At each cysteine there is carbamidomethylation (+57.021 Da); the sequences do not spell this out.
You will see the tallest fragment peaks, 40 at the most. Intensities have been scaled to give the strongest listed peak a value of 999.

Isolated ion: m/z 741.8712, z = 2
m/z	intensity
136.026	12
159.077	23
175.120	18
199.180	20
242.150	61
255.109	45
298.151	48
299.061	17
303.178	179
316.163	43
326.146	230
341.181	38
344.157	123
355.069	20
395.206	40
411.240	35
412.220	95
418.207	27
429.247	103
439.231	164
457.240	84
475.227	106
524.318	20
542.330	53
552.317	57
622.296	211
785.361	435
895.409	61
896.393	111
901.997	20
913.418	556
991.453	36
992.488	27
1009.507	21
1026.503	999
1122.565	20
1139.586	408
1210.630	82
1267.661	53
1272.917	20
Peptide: GGTGAILQYFGDGAR - confident, 99%
Elemental formula: C65H99N19O21; Monoisotopic mass: 1481.7263 Da; Share of listed intensity explained: 89%; Backbone bonds with an ion: 11 of 14; Taxon: Ferrimicrobium acidiphilum; Precursor neutral mass: 1481.728 Da
Assignments: 159.077 internal-GT; 175.120 y1; 242.150 internal-LQ; 255.109 b4-H2O; 303.178 y3; 316.163 a5; 326.146 b5-H2O; 344.157 b5; 418.207 y4; 429.247 a6; 439.231 b6-H2O; 457.240 b6; 475.227 y5; 552.317 b7-H2O; 622.296 y6; 785.361 y7; 895.409 y8-H2O; 896.393 y8-NH3; 913.418 y8; 1026.503 y9; 1122.565 y10-NH3; 1139.586 y10; 1210.630 y11; 1267.661 y12

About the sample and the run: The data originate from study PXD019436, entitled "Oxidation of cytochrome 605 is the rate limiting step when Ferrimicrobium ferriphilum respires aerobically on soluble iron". This sample is of Ferrimicrobium acidiphilum DSM 19497 origin. Conditions of this sample: strain: DSM 19497; material: cells. The digesting enzyme was trypsin. The measurements used Orbitrap Fusion as the mass spectrometer and HCD for fragmentation.